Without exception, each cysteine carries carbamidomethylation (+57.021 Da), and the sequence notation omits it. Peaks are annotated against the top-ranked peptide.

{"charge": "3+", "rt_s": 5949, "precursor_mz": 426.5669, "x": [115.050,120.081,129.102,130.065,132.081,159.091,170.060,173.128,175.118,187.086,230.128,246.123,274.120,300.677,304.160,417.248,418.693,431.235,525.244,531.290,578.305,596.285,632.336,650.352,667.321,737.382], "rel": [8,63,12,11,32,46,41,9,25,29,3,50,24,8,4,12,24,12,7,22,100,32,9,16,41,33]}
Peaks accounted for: 175.118 y1 +R; 304.160 y2 +E; 417.248 y3 +L; 531.290 y4 +N; 632.336 y5 +T; 431.235 b7^2; 120.081 b2-H2O^2
Interpretation: QKELFTNLER
How sure: confident
Modified residues: none; Precursor mass error: +1.0 ppm; Bond coverage: 5 of 9; Observed mass: 1276.679 Da; Order not fixed by the main ion series: Q1-F5

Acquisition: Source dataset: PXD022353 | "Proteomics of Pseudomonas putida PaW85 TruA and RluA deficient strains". The sample was taken from Pseudomonas putida KT2440. Sample details: strain: PaW85 (KT2440 isogenic); material: whole cells; genotype: truA deletion; medium: M9 glucose + casamino acids; time: mid-log phase. Protease: trypsin. The mass spectrometer used for acquisition was LTQ Orbitrap XL.